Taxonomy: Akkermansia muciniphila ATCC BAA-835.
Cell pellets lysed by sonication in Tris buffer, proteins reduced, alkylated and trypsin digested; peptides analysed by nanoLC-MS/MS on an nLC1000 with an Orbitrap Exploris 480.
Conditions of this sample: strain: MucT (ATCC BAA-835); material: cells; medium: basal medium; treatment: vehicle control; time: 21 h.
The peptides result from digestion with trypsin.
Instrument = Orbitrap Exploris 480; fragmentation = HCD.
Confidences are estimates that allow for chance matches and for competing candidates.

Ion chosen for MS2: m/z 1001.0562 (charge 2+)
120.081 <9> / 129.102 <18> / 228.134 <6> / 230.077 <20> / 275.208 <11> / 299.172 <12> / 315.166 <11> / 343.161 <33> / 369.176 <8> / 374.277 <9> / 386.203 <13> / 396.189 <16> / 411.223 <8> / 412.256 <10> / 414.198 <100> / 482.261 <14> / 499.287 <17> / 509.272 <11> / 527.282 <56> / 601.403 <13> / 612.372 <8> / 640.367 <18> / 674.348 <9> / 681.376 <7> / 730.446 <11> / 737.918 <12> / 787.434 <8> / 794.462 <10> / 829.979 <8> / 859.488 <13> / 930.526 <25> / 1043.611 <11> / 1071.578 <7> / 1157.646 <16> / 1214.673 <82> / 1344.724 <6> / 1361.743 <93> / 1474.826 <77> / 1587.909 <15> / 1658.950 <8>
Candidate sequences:
1) DGGLAILFGNLAEEGAVVKK (prob. 99%)
Mods: none
Molecular formula: C90H149N23O28
Precursor mass error: +1.8 ppm
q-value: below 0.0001
Species: Akkermansia muciniphila
Peaks accounted for: y_2 (275.208) | y_3 (374.277) | y_6 (601.403) | y_7 (730.446) | y_8 (859.488) | y_9 (930.526) | y_10 (1043.611) | y_11 (1157.646) | y_12 (1214.673) | y_13 (1361.743) | y_13^2 (681.376) | y_14 (1474.826) | y_14^2 (737.918) | y_15 (1587.909) | y_15^2 (794.462) | y_16 (1658.950) | y_16^2 (829.979) | b_3 (230.077) | b_4 (343.161) | b_5 (414.198) | b_6 (527.282) | b_7 (640.367) | b_8 (787.434) | b_11 (1071.578) | y_1-H2O (129.102) | y_13-NH3 (1344.724) | b_5-H2O (396.189) | b_6-H2O (509.272) | a_4 (315.166) | a_5 (386.203) | a_6 (499.287) | a_7 (612.372) | int(NL) (228.134) | int(NLA) (299.172) | imm(F) (120.081)